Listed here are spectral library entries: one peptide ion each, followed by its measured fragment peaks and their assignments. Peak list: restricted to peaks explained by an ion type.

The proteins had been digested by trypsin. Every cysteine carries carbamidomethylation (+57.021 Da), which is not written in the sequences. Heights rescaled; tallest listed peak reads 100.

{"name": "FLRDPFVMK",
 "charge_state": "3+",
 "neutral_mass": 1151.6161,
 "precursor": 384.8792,
 "mz_values": [120.08, 147.11, 278.15, 129.10, 130.09, 629.34, 532.29, 266.65, 377.22, 245.13, 233.16, 203.12, 503.28, 776.41, 104.05, 621.34, 272.14, 217.13, 417.26, 344.20, 748.41, 601.34, 260.14, 516.25, 446.74, 219.15, 524.29, 315.17, 514.27, 247.14, 231.12, 270.19],
 "intensity_values": [100, 30, 27, 22, 20, 19, 18, 18, 12, 8, 8, 8, 8, 7, 6, 5, 5, 5, 5, 4, 4, 4, 4, 4, 4, 4, 4, 3, 3, 3, 2, 2],
 "ann": ["immonium F", "y1", "y2", "y1-H2O", "y1-NH3", "b5", "b4", "b4²⁺", "y3", "int PF", "a2", "int VM-CO", "y8²⁺", "b6", "immonium M", "y5", "int RD", "int PF-CO", "b3", "int PFV", "a6", "a5", "y2-H2O", "int RDPF", "y7²⁺", "int FV-CO", "y4", "b5²⁺", "b4-H2O", "int FV", "int VM", "int LR"]}
How sure: 99%

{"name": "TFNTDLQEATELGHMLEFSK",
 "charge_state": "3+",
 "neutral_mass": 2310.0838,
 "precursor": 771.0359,
 "mz_values": [221.13, 249.12, 120.08, 948.46, 216.10, 381.21, 1291.63, 1362.67, 1061.54, 234.14, 331.12, 1491.71, 754.38, 801.88, 1190.58, 129.10, 510.25, 1032.49, 147.11, 891.44, 101.07, 866.93, 810.39, 623.34, 258.11, 444.21, 201.12, 924.44, 801.38, 746.36, 682.34, 1023.48, 242.15, 1031.99, 262.12, 681.84, 974.97, 363.16, 130.09, 313.11, 188.10, 229.12, 737.36, 1022.98, 217.08, 1603.75, 1473.69, 371.19, 216.13, 329.15, 1602.75, 531.27],
 "intensity_values": [100, 19, 18, 17, 14, 11, 11, 11, 9, 9, 8, 7, 7, 7, 7, 6, 6, 6, 6, 6, 5, 5, 5, 5, 5, 5, 4, 4, 4, 4, 4, 4, 4, 4, 4, 4, 3, 3, 3, 3, 3, 3, 3, 3, 3, 2, 2, 2, 2, 2, 2, 2],
 "ann": ["a2", "b2", "immonium F", "y8", "int NT", "y3", "y11", "y12", "y9", "y2", "int NTD", "y13", "y6", "y14-NH3²⁺", "y10", "y1-H2O", "y4", "y18²⁺ isotope", "y1", "y7", "immonium Q", "y15²⁺", "y14²⁺", "y5", "int QE", "int NTDL", "int DL-CO", "y16²⁺", "y14-H2O²⁺", "y13²⁺", "y12²⁺ isotope", "y18-NH3²⁺", "int LQ", "y18²⁺", "int FN", "y12²⁺", "y17²⁺", "b3", "y1-NH3", "int NTD-H2O", "int NT-CO", "int DL", "y6-NH3", "y18-H2O²⁺", "int TD", "y14-NH3 isotope", "y13-H2O", "int LQE", "y2-H2O", "int QEA", "y14-NH3", "y9²⁺"]}
How sure: 99%

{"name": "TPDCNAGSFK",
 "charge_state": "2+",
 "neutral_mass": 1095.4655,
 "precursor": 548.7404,
 "mz_values": [498.21, 898.37, 783.34, 147.11, 129.10, 171.11, 294.18, 130.09, 509.27, 623.31, 213.09, 120.08, 438.24, 199.11, 995.42, 381.21, 185.09, 314.13],
 "intensity_values": [100, 95, 56, 47, 37, 37, 26, 25, 13, 12, 11, 10, 10, 8, 8, 8, 8, 7],
 "ann": ["y9²⁺", "y8", "y7", "y1", "y1-H2O", "a2", "y2", "y1-NH3", "y5", "y6", "int PD", "immonium F", "y4", "b2", "y9", "y3", "int PD-CO", "b3"]}
How sure: 99%